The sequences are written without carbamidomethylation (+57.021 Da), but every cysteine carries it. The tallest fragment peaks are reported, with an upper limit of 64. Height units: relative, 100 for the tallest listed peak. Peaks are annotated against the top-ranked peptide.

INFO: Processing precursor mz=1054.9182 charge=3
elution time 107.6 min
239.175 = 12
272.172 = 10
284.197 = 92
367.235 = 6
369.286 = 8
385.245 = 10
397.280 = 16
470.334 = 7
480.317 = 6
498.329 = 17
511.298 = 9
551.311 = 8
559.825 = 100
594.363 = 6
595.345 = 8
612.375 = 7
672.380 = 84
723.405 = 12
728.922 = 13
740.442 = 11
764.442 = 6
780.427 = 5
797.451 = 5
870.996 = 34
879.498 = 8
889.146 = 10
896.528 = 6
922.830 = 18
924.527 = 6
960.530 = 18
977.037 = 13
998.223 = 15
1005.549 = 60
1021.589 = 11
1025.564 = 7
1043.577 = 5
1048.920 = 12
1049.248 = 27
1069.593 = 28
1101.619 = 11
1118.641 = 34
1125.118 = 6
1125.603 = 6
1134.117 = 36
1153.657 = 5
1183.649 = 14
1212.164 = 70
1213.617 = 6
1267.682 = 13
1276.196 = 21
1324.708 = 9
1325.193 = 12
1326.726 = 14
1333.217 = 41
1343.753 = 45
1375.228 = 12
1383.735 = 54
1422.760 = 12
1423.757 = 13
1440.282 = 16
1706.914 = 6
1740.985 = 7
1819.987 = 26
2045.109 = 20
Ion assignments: 272.172 = y2, 1021.589 = y9, 511.298 = y9(2+), 1118.641 = y10, 559.825 = y10(2+), 595.345 = y11(2+), 1343.753 = y13, 672.380 = y13(2+), 728.922 = y14(2+), 764.442 = y15(2+), 1740.985 = y18, 870.996 = y18(2+), 977.037 = y20(2+), 1005.549 = y21(2+), 1069.593 = y22(2+), 1134.117 = y23(2+), 1183.649 = y24(2+), 1212.164 = y25(2+), 1276.196 = y26(2+), 1333.217 = y27(2+), 1383.735 = y28(2+), 1440.282 = y29(2+), 284.197 = b3, 397.280 = b4, 498.329 = b5, 612.375 = b6, 797.451 = b8, 896.528 = b9, 1025.564 = b10, 1153.657 = b11, 1422.760 = b14, 1706.914 = b18, 1819.987 = b19, 2045.109 = b22, 1101.619 = y10-NH3, 551.311 = y10-NH3(2+), 1326.726 = y13-NH3, 1125.118 = y23-H2O(2+), 1125.603 = y23-NH3(2+), 1267.682 = y26-NH3(2+), 1324.708 = y27-NH3(2+), 1375.228 = y28-NH3(2+), 480.317 = b5-H2O, 594.363 = b6-H2O, 723.405 = b7-NH3, 780.427 = b8-NH3, 879.498 = b9-NH3, 369.286 = a4, 470.334 = a5, 1048.920 = parent-H2O(3+), 1049.248 = parent-NH3(3+), 1423.757 = b14 iso1
Ranking:
1. GLLLTNQGVEKGPDAAAALPGAPPPGQTLRPR [99%]
PTMs: none
Formula: C139H232N42O42
Protein match: Mitochondrial RNA binding complex 1 subunit (LtaPh_3327400, A0A640KWS6)
Taxon: Leishmania tarentolae
Order not fixed by the main ion series: G1-L3, P13-D14, P20-G21, P24-R30, P31-R32

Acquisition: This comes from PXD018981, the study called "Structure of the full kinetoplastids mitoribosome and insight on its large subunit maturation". The study covers Leishmania tarentolae and Trypanosoma cruzi cruzi. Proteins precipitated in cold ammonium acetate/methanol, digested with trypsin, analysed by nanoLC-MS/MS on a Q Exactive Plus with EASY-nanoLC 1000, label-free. The peptides result from digestion with trypsin.